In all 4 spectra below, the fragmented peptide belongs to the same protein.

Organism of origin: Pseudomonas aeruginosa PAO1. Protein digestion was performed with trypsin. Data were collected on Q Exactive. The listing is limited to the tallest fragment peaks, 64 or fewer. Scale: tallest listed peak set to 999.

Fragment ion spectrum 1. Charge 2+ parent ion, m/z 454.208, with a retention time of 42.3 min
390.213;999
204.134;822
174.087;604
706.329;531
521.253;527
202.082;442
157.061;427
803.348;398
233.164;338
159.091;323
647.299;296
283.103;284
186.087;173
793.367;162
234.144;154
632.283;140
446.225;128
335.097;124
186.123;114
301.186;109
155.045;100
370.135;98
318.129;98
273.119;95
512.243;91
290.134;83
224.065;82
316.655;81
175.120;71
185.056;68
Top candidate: NSGQMWGK
Confidence: 0.99
Could also be: none close
Peak assignments: 159.091 is immonium W; 174.087 is a(2); 185.056 is b(2)-NH3; 186.087 is GQ internal; 186.123 is y(2)-H2O; 202.082 is b(2); 204.134 is y(2); 273.119 is SGQ internal; 290.134 is MW-CO internal; 318.129 is MW internal; 370.135 is b(4)-NH3; 390.213 is y(3); 521.253 is y(4); 632.283 is y(5)-NH3; 706.329 is y(6); 793.367 is y(7)

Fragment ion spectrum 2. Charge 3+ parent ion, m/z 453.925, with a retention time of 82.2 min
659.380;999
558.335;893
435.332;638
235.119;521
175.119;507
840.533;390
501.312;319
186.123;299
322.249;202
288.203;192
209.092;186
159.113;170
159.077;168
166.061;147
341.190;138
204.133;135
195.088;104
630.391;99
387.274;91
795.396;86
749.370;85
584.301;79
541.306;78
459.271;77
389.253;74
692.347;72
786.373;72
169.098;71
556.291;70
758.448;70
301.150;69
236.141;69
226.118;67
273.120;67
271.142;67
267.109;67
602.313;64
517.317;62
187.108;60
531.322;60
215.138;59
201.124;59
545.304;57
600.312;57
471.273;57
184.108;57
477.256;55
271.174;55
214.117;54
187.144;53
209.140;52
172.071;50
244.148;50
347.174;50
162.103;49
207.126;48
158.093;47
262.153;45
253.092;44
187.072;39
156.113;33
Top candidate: GKDTISVTGNVLR
Confidence: 0.99
Could also be: none close
Peak assignments: 158.093 is y(1)-NH3; 159.077 is TG internal; 159.113 is SV-CO internal; 169.098 is b(2)-NH3; 172.071 is GN internal; 175.119 is y(1); 186.123 is b(2); 187.108 is SV internal; 187.144 is TI-CO internal; 201.124 is IS internal; 214.117 is NV internal; 215.138 is TI internal; 271.142 is GNV internal; 271.174 is y(2)-NH3; 273.120 is TGN internal; 288.203 is y(2); 301.150 is b(3); 387.274 is y(3); 471.273 is y(9)-NH3^2; 501.312 is y(4); 541.306 is y(5)-NH3; 558.335 is y(5); 584.301 is b(6)-H2O; 602.313 is b(6); 659.380 is y(6); 758.448 is y(7)
Likely also present: NKPHVNVGTIGHVDHGK, 4+, precursor 452.99. Ions: 204.133 is y(2); 341.190 is y(3); 477.256 is b(4); 692.347 is y(6); 749.370 is y(7)

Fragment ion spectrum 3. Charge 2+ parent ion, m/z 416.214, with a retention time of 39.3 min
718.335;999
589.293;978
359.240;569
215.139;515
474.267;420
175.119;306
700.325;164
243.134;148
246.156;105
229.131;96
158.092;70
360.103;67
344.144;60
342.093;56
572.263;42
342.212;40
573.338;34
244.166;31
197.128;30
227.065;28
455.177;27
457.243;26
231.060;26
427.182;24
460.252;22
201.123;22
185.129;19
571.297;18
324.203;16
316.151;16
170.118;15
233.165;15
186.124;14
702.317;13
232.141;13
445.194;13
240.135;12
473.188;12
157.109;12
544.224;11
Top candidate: IEDDLAR
Confidence: 0.99
Could also be: none close
Peak assignments: 157.109 is y(1)-H2O; 158.092 is y(1)-NH3; 175.119 is y(1); 185.129 is LA internal; 215.139 is a(2); 229.131 is y(2)-NH3; 231.060 is DD internal; 243.134 is b(2); 246.156 is y(2); 342.093 is EDD-H2O internal; 342.212 is y(3)-NH3; 344.144 is DDL internal; 359.240 is y(3); 360.103 is EDD internal; 445.194 is a(4); 455.177 is b(4)-H2O; 457.243 is y(4)-NH3; 473.188 is b(4); 474.267 is y(4); 572.263 is y(5)-NH3; 589.293 is y(5); 700.325 is y(6)-H2O; 718.335 is y(6)

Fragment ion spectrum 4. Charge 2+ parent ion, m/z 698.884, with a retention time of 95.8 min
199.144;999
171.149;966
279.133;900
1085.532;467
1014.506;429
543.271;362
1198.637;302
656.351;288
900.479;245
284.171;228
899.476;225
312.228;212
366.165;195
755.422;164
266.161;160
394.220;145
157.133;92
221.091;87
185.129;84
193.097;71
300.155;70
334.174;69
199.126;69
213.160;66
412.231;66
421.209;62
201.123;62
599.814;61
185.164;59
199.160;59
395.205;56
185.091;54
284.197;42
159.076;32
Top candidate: VVLADGSVLMQHK
Confidence: 0.99
Could also be: none close
Peak assignments: 157.133 is LA-CO internal; 171.149 is a(2); 185.129 is LA internal; 185.164 is VL-CO internal; 199.144 is b(2); 213.160 is VL internal; 266.161 is y(2)-H2O; 284.171 is y(2); 284.197 is VLA internal; 300.155 is LAD internal; 312.228 is b(3); 394.220 is y(3)-H2O; 395.205 is y(3)-NH3; 412.231 is y(3); 543.271 is y(4); 599.814 is y(11)^2; 656.351 is y(5); 755.422 is y(6); 899.476 is y(8); 900.479 is y(8) iso1; 1014.506 is y(9); 1085.532 is y(10); 1198.637 is y(11)

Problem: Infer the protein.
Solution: Isocitrate dehydrogenase [NADP] (idh, Q9I0L4).

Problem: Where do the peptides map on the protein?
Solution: IEDDLAR (63-69), NSGQMWGK (359-366), VVLADGSVLMQHK (437-449), GKDTISVTGNVLR (535-547).

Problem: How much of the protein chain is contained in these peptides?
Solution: The protein has 741 residues and they cover 41 of them (6%).